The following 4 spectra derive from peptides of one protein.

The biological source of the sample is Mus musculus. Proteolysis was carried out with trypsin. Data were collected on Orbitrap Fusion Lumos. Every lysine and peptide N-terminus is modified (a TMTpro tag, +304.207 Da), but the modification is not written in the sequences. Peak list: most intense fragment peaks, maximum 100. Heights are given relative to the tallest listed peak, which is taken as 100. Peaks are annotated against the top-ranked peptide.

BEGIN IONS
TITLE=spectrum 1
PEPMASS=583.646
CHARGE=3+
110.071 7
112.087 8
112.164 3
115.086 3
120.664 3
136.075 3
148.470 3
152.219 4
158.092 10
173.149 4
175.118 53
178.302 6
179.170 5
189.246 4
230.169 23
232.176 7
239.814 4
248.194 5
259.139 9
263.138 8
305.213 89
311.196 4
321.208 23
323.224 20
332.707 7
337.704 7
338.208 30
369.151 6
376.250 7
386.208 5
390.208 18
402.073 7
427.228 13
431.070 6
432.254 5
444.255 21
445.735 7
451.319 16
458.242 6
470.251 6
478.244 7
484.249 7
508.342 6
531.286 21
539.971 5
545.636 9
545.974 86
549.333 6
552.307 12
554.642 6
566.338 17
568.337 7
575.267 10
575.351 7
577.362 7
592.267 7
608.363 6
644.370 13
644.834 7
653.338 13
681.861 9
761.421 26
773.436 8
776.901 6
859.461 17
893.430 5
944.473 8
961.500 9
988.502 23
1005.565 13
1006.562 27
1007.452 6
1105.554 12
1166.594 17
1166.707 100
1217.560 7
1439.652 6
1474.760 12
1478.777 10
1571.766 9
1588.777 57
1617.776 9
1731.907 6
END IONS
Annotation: 175.118 -> y1 +R; 444.255 -> y4 +PAT; 531.286 -> y5 +S; 644.370 -> y6 +L; 859.461 -> y8 +SQ; 988.502 -> y9 +E; 1217.560 -> y11 +ND; 376.250 -> b1 +A; 761.421 -> b4 +RND; 445.735 -> b5²⁺ +E; 1105.554 -> b7 +SQ; 653.338 -> b9²⁺ +LS; 158.092 -> y1-NH3; 259.139 -> y2-NH3; 427.228 -> y4-NH3; 112.087 -> Imm-R-NH3; 305.213 -> cleaved tag
Putative IDs:
#1 ARNDESQLSPATR [99%]

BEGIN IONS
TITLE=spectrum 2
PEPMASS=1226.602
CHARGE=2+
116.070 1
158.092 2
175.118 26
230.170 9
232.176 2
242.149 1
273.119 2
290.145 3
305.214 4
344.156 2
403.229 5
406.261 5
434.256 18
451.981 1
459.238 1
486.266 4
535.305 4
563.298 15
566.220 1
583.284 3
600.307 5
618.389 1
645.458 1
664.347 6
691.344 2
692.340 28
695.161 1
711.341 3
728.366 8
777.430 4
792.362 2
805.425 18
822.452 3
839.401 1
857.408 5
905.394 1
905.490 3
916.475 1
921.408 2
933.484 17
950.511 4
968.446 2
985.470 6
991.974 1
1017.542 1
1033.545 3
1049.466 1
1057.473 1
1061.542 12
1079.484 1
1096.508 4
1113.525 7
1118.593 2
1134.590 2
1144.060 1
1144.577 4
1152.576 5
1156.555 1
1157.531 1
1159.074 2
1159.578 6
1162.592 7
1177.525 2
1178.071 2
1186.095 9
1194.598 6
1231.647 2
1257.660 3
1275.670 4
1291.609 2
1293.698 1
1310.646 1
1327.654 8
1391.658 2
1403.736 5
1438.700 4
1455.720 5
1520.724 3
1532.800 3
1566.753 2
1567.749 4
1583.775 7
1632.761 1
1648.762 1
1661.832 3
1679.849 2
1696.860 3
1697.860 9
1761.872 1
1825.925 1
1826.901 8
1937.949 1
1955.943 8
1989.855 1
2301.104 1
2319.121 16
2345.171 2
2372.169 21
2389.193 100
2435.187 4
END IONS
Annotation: 175.118 -> y1 +R; 290.145 -> y2 +D; 403.229 -> y3 +L; 792.362 -> y6 +QNM[Oxidation]; 921.408 -> y7 +E; 1049.466 -> y8 +Q; 1177.525 -> y9 +Q; 1391.658 -> y11 +TL; 434.256 -> b1 +E; 563.298 -> b2 +E; 692.340 -> b3 +E; 805.425 -> b4 +L; 933.484 -> b5 +Q; 1061.542 -> b6 +Q; 1162.592 -> b7 +T; 1275.670 -> b8 +L; 1403.736 -> b9 +Q; 158.092 -> y1-NH3; 273.119 -> y2-NH3; 486.266 -> y4-CH4SO; 600.307 -> y5-CH4SO; 728.366 -> y6-CH4SO; 857.408 -> y7-CH4SO; 985.470 -> y8-CH4SO; 1113.525 -> y9-CH4SO; 1327.654 -> y11-CH4SO; 1455.720 -> y12-CH4SO; 1583.775 -> y13-CH4SO; 1696.860 -> y14-CH4SO; 1144.577 -> b7-H2O; 1257.660 -> b8-H2O; 406.261 -> a1; 535.305 -> a2; 664.347 -> a3; 777.430 -> a4; 905.490 -> a5; 1033.545 -> a6; 1134.590 -> a7; 1194.598 -> prec-CH4SO²⁺; 305.214 -> cleaved tag
Putative IDs:
#1 EEELQQTLQQEQNM[Oxidation]LDR [99%]

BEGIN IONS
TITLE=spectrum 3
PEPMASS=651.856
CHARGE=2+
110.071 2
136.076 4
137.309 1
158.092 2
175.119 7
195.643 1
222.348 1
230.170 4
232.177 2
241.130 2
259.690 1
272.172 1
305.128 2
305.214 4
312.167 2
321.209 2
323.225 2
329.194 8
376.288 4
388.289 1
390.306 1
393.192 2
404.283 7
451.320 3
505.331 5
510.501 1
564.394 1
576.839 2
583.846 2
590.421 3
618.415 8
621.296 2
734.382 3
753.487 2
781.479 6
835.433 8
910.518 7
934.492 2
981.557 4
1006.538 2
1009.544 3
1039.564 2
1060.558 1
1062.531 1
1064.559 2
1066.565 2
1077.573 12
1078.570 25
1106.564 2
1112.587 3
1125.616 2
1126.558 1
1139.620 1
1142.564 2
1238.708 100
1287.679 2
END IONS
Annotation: 175.119 -> y1 +R; 393.192 -> y3 +AM[Oxidation]; 404.283 -> b1 +V; 505.331 -> b2 +T; 618.415 -> b3 +I; 781.479 -> b4 +Y; 910.518 -> b5 +E; 981.557 -> b6 +A; 158.092 -> y1-NH3; 305.128 -> y2-NH3; 329.194 -> y3-CH4SO; 621.296 -> y5-CH4SO; 734.382 -> y6-CH4SO; 835.433 -> y7-CH4SO; 376.288 -> a1; 590.421 -> a3; 753.487 -> a4; 136.076 -> Imm-Y; 305.214 -> cleaved tag
Putative IDs:
#1 VTIYEAM[Oxidation]R [99%]

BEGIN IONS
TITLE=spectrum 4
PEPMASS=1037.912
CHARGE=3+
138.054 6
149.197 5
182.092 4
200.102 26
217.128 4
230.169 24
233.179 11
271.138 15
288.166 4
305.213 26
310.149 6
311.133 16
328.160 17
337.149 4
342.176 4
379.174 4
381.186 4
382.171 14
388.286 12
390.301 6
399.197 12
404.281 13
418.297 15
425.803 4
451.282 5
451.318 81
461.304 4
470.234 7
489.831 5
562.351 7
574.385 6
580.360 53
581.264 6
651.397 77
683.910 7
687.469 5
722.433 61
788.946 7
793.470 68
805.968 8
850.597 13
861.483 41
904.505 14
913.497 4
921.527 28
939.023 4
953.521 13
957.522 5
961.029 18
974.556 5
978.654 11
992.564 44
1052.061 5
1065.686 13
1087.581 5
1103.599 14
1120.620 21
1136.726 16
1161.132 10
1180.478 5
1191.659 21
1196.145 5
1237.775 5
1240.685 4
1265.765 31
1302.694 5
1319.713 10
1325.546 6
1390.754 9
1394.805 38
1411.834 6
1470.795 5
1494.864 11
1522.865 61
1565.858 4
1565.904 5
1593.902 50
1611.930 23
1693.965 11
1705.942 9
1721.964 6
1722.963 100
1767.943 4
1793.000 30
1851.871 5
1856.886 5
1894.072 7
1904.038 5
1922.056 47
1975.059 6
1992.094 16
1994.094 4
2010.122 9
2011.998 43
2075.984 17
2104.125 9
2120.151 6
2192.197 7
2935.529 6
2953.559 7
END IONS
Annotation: 451.318 -> y1 +K; 580.360 -> y2 +E; 651.397 -> y3 +A; 722.433 -> y4 +A; 793.470 -> y5 +A; 921.527 -> y6 +Q; 992.564 -> y7 +A; 1120.620 -> y8 +Q; 1191.659 -> y9 +A; 1319.713 -> y10 +Q; 1390.754 -> y11 +A; 418.297 -> b1 +L; 850.597 -> b2 +K; 425.803 -> b2²⁺; 978.654 -> b3 +Q; 489.831 -> b3²⁺; 1065.686 -> b4 +S; 1136.726 -> b5 +A; 1265.765 -> b6 +E; 1394.805 -> b7 +E; 1522.865 -> b8 +Q; 1593.902 -> b9 +A; 1721.964 -> b10 +Q; 861.483 -> b10²⁺; 1793.000 -> b11 +A; 961.029 -> b12²⁺ +Q; 1992.094 -> b13 +A; 2120.151 -> b14 +Q; 562.351 -> y2-H2O; 904.505 -> y6-NH3; 974.556 -> y7-H2O; 1103.599 -> y8-NH3; 1302.694 -> y10-NH3; 788.946 -> b9-NH3²⁺; 1904.038 -> b12-NH3; 1975.059 -> b13-NH3; 1052.061 -> b14-NH3²⁺; 1087.581 -> b15-NH3²⁺; 390.301 -> a1; 1237.775 -> a6; 1494.864 -> a8; 1565.904 -> a9; 1693.965 -> a10; 200.102 -> internal-QA; 271.138 -> internal-AQA; 328.160 -> internal-QAQ; 342.176 -> internal-AQAA; 399.197 -> internal-QAQA; 305.213 -> cleaved tag
Putative IDs:
#1 LKQSAEEQAQAQAQAQAAAEK [99%]

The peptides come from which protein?
Plectin (Plec, Q9QXS1).